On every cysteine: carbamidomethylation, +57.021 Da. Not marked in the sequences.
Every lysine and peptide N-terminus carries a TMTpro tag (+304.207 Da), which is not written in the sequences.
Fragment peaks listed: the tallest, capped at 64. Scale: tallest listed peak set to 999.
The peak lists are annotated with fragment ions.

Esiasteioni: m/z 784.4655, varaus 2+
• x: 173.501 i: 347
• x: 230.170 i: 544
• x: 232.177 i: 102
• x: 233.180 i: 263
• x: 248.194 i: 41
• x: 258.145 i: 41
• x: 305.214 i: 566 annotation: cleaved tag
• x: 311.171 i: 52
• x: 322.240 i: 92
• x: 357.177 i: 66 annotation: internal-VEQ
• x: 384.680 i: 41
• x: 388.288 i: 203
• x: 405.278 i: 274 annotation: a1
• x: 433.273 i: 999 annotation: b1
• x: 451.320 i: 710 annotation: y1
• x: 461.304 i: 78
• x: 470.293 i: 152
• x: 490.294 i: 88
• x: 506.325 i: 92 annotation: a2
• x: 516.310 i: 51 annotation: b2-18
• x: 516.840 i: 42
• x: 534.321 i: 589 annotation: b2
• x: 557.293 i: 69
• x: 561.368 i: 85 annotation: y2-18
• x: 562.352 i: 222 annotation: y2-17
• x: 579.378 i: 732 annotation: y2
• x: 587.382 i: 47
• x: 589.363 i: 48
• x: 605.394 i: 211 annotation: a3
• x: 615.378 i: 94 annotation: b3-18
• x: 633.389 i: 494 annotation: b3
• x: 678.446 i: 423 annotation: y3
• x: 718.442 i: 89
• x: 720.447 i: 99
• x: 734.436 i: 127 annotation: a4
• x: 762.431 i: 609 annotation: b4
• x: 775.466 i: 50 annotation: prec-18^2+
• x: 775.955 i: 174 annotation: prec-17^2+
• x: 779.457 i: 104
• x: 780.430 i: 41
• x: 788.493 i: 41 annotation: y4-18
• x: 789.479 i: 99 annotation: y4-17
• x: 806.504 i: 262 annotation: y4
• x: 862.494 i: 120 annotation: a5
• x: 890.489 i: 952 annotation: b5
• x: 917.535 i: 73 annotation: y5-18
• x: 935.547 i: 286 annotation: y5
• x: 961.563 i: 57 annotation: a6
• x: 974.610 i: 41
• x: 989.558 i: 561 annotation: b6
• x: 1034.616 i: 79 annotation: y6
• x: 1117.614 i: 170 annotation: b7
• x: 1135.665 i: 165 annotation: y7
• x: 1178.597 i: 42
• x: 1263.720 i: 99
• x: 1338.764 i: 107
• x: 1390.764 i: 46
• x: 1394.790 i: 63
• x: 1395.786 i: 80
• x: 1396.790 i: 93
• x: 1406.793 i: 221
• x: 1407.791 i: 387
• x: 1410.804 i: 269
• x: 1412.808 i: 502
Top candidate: QTVEQVQK 0.99
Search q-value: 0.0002 | Source protein: PHD finger protein 24 (Phf24, A0A8I6GMB9) | Location: 9-16 | Taxon: Rattus norvegicus | Measured neutral mass: 1566.916 Da | Stretches of unproven order: none

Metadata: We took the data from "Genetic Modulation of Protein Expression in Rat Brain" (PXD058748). The sample analysed here came from Rattus norvegicus. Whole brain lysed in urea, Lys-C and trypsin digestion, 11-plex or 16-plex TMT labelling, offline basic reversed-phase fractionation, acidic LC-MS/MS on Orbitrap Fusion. Experimental condition: material: whole brain. Digestion of the proteins employed trypsin. Spectra were recorded on Orbitrap Fusion using HCD fragmentation.